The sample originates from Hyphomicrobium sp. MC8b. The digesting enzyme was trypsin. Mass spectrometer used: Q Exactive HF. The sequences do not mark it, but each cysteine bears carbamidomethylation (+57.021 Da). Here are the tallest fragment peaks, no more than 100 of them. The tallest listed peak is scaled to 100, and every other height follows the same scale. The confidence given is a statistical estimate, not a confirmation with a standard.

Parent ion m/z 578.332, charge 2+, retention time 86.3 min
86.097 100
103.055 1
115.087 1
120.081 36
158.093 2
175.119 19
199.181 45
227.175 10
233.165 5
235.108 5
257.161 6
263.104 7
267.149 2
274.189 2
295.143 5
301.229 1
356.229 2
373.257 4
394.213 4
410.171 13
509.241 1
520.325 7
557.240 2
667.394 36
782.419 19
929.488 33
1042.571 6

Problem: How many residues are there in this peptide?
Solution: 9 residues.

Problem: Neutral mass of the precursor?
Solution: First m/z − 1.00728, then × 2: 1154.649 Da.

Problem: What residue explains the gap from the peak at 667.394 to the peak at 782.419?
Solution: The distance between the peaks is 115.025, which fits the residue mass of aspartate (D), 115.027.

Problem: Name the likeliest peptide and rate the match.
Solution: ILFDFFVVR
Estimated confidence: 99%

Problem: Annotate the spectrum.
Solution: y1+ at 175.119; y2+ at 274.189; y3+ at 373.257; y4+ at 520.325; y5+ at 667.394; y6+ at 782.419; y7+ at 929.488; y8+ at 1042.571; b2+ at 227.175; y1-NH3+ at 158.093; y2-NH3+ at 257.161; b3-H2O+ at 356.229; a2+ at 199.181; FD-CO internal at 235.108; FD internal at 263.104; FF-CO internal at 267.149; FF internal at 295.143; FFV internal at 394.213; FDF internal at 410.171; DFFV internal at 509.241; FDFF internal at 557.240; Imm-L/I at 86.097; Imm-F at 120.081

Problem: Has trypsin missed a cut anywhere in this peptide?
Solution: There are none.

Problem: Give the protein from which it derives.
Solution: Uncharacterized protein (SAMN04488557_2140, A0A1I7NGT5, Hyphomicrobium facile), residues 54 to 62 (other genes whose proteins hold it: 1).